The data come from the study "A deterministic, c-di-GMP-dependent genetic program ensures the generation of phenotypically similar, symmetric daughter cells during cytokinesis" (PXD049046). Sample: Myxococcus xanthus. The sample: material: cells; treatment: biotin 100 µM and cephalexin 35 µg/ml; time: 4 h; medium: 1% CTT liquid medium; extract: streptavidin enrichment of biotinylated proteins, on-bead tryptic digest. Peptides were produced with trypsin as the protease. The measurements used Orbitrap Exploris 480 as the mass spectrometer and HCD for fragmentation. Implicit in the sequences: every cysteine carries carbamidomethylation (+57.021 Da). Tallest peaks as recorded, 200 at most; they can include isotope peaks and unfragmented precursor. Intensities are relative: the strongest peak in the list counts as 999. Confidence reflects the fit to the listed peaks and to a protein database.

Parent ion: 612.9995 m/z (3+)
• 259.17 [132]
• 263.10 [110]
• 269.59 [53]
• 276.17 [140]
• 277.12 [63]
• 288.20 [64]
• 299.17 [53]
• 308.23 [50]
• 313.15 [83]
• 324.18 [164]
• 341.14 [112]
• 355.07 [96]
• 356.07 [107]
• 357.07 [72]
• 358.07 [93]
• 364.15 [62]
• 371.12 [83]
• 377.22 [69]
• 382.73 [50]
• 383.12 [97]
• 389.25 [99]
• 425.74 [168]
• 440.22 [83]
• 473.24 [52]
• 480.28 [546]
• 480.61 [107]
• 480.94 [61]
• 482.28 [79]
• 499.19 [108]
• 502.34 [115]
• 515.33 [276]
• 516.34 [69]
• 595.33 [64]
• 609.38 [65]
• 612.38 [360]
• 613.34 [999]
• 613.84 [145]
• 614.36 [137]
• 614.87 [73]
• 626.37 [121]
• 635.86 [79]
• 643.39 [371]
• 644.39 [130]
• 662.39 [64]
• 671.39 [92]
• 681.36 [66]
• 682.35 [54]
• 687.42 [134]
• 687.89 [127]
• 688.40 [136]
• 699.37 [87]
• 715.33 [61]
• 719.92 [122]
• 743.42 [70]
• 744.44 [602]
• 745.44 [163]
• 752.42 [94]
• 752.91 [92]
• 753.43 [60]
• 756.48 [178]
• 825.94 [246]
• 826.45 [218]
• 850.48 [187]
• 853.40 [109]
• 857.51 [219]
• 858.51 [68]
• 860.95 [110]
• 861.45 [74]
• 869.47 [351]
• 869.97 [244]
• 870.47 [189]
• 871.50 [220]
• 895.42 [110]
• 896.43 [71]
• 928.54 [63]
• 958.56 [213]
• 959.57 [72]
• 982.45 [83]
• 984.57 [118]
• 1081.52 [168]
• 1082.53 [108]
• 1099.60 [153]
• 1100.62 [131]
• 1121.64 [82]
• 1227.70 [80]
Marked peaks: 288.20 (y2) | 515.33 (y4) | 643.39 (y5) | 756.48 (y6) | 871.50 (y7) | 984.57 (y8) | 1099.60 (y9) | 1227.70 (y10) | 687.89 (y11(2+)) | 752.42 (y12(2+)) | 825.94 (y13(2+)) | 869.47 (y14(2+)) | 853.40 (b7) | 1081.52 (b9) | 626.37 (y5-17) | 743.42 (y12-18(2+)) | 860.95 (y14-17(2+)) | 364.15 (int. SFE) | 516.34 (y4 M+1) | 644.39 (y5 M+1) | 688.40 (y11(2+) M+1) | 826.45 (y13(2+) M+1) | 861.45 (y14-17(2+) M+1) | 869.97 (y14(2+) M+1) | 870.47 (y14(2+) M+2) | 1082.53 (b9 M+1)
Candidates, best first:
1. VSFEFKDIDIQNLLR	99%
PTMs: none | Molecular formula: C84H133N21O25 | Monoisotopic mass: 1835.9781 Da | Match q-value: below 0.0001 | Observed mass: 1835.977 Da